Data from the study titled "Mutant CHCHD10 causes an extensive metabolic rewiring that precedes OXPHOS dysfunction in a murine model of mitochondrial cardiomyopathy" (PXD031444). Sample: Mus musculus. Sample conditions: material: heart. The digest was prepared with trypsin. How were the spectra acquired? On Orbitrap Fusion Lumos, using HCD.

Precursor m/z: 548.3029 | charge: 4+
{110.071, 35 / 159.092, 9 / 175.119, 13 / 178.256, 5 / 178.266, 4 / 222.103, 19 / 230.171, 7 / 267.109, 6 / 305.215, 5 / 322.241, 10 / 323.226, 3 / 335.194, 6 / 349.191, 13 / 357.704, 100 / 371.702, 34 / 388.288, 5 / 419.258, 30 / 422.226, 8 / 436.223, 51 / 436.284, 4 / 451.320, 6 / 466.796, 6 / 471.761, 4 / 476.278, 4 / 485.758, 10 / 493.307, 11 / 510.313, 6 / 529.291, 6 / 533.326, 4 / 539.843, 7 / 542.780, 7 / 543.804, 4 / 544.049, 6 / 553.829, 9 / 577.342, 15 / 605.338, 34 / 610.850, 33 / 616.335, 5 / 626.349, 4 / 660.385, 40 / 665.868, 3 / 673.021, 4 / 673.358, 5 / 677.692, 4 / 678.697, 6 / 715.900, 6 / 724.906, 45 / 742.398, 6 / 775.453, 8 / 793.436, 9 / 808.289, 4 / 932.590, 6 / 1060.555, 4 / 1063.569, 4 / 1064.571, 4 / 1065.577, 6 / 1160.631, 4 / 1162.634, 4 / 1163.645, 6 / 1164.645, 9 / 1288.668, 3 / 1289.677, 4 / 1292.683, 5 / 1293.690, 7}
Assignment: [TMTpro]-NWHEVNSSPVK[TMTpro]ER, almost certain
Precursor error: -0.6 ppm
Explained intensity: 57%
Bond coverage: 9 of 12
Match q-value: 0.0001
Labelled peaks:
{110.071, 35 Imm-H / 159.092, 9 Imm-W / 175.119, 13 y1 / 178.256, 5 unassigned / 178.266, 4 unassigned / 222.103, 19 unassigned / 230.171, 7 unassigned / 267.109, 6 HE internal / 305.215, 5 tag ion / 322.241, 10 unassigned / 323.226, 3 unassigned / 335.194, 6 unassigned / 349.191, 13 unassigned / 357.704, 100 unassigned / 371.702, 34 b3^2 / 388.288, 5 unassigned / 419.258, 30 b1 / 422.226, 8 unassigned / 436.223, 51 b4^2 / 436.284, 4 unassigned / 451.320, 6 unassigned / 466.796, 6 y5^2 / 471.761, 4 unassigned / 476.278, 4 unassigned / 485.758, 10 b5^2 / 493.307, 11 unassigned / 510.313, 6 y6^2 / 529.291, 6 y11^3 / 533.326, 4 unassigned / 539.843, 7 unassigned / 542.780, 7 b6^2 / 543.804, 4 precursor-18^4 / 544.049, 6 precursor-17^4 / 553.829, 9 y7^2 / 577.342, 15 a2 / 605.338, 34 b2 / 610.850, 33 y8^2 / 616.335, 5 unassigned / 626.349, 4 unassigned / 660.385, 40 y9^2 / 665.868, 3 unassigned / 673.021, 4 unassigned / 673.358, 5 unassigned / 677.692, 4 unassigned / 678.697, 6 unassigned / 715.900, 6 y10-18^2 / 724.906, 45 y10^2 / 742.398, 6 b3 / 775.453, 8 unassigned / 793.436, 9 y11^2 / 808.289, 4 unassigned / 932.590, 6 y5 / 1060.555, 4 unassigned / 1063.569, 4 unassigned / 1064.571, 4 unassigned / 1065.577, 6 unassigned / 1160.631, 4 unassigned / 1162.634, 4 unassigned / 1163.645, 6 unassigned / 1164.645, 9 unassigned / 1288.668, 3 unassigned / 1289.677, 4 unassigned / 1292.683, 5 unassigned / 1293.690, 7 unassigned}